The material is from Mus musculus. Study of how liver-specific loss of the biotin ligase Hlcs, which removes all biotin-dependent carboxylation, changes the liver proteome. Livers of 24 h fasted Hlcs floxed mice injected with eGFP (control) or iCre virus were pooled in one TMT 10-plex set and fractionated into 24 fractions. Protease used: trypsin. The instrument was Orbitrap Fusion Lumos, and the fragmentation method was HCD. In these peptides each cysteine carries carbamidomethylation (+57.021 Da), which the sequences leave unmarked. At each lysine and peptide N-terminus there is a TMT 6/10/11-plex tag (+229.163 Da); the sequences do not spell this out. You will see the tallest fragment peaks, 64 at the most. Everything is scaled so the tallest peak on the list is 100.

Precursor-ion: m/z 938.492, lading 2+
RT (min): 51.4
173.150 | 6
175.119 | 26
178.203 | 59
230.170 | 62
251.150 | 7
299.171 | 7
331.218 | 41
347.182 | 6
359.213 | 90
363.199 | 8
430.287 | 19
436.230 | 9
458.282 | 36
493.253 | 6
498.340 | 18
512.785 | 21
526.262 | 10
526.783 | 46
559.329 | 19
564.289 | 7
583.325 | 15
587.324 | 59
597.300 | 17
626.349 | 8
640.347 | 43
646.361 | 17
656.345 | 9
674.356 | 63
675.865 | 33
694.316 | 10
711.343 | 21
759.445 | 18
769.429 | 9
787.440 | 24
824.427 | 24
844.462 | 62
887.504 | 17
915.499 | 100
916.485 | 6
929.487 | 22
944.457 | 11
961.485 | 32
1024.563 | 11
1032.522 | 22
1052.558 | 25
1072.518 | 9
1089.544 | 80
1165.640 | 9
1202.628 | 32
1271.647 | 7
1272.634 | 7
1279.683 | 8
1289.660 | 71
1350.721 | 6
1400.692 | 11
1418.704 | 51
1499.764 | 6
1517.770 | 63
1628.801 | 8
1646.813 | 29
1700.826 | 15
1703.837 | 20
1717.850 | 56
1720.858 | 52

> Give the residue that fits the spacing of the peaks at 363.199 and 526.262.
Difference 163.063, in line with tyrosine (Y) (residue mass 163.063).

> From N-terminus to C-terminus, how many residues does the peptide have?
Its length is 15 residues.

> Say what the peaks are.
175.119 [y1 +R], 363.199 [y3 +ST], 526.262 [y4 +Y], 597.300 [y5 +A], 711.343 [y6 +N], 824.427 [y7 +L], 961.485 [y8 +H], 1032.522 [y9 +A], 1089.544 [y10 +G], 1202.628 [y11 +I], 1289.660 [y12 +S], 1418.704 [y13 +E], 1517.770 [y14 +V], 359.213 [b1 +E], 458.282 [b2 +V], 587.324 [b3 +E], 674.356 [b4 +S], 787.440 [b5 +I], 844.462 [b6 +G], 915.499 [b7 +A], 1052.558 [b8 +H], 526.783 [b8²⁺], 1165.640 [b9 +L], 583.325 [b9²⁺], 1279.683 [b10 +N], 640.347 [b10²⁺], 1350.721 [b11 +A], 675.865 [b11²⁺], 694.316 [y6-NH3], 944.457 [y8-NH3], 1072.518 [y10-NH3], 1271.647 [y12-H2O], 1272.634 [y12-NH3], 1400.692 [y13-H2O], 1499.764 [y14-H2O], 656.345 [b4-H2O], 769.429 [b5-H2O], 331.218 [a1], 430.287 [a2], 559.329 [a3], 646.361 [a4], 759.445 [a5], 887.504 [a7], 1024.563 [a8], 929.487 [prec-H2O²⁺], 251.150 [int HL], 299.171 [int LNA], 436.230 [int AHLN], 230.170 [whole tag]

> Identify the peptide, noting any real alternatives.
EVESIGAHLNAYSTR - 99%